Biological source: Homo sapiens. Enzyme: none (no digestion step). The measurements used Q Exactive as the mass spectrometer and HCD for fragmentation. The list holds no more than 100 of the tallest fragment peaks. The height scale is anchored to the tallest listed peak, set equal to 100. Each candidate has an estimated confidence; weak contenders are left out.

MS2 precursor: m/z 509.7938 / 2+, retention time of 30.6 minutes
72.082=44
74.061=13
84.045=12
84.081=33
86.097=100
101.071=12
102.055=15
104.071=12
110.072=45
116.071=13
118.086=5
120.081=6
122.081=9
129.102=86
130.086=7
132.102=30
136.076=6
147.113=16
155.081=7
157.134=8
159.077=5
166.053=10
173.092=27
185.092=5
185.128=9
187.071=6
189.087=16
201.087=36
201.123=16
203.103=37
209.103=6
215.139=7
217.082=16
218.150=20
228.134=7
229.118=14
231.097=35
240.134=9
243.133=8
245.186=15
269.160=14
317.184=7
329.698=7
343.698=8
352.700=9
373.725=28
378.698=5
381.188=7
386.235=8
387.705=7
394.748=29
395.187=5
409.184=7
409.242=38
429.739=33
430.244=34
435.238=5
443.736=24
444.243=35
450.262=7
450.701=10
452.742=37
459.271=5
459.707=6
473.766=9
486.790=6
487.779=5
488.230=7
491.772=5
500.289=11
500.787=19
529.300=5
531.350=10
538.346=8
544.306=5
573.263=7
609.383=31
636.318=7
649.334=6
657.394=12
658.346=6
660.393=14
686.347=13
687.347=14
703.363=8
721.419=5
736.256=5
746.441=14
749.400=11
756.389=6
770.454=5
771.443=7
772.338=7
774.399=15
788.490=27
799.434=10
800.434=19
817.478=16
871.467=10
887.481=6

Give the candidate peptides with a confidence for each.
* TEKESKALL - confident

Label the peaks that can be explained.
74.061 a1, 84.045 immonium E-18, 84.081 immonium K-17, 86.097 immonium L/I, 102.055 immonium E, 132.102 y1, 203.103 a2, 231.097 b2, 245.186 y2, 378.698 b7-18^2, 386.235 y7-17^2, 387.705 b7^2, 394.748 y7^2, 435.238 b8-18^2, 444.243 b8^2, 450.262 y8-18^2, 459.271 y8^2, 488.230 b4, 500.787 prec-18^2, 531.350 y5, 660.393 y6, 703.363 b6, 756.389 b7-18, 774.399 b7, 788.490 y7, 887.481 b8
Apparently also in the isolation window: AEAHARIHL, 2+, precursor 509.28. Ions: 201.087 b2, 269.160 y2, 409.184 b4, 538.346 y4, 609.383 y5, 636.318 b6, 746.441 y6, 749.400 b7, 817.478 y7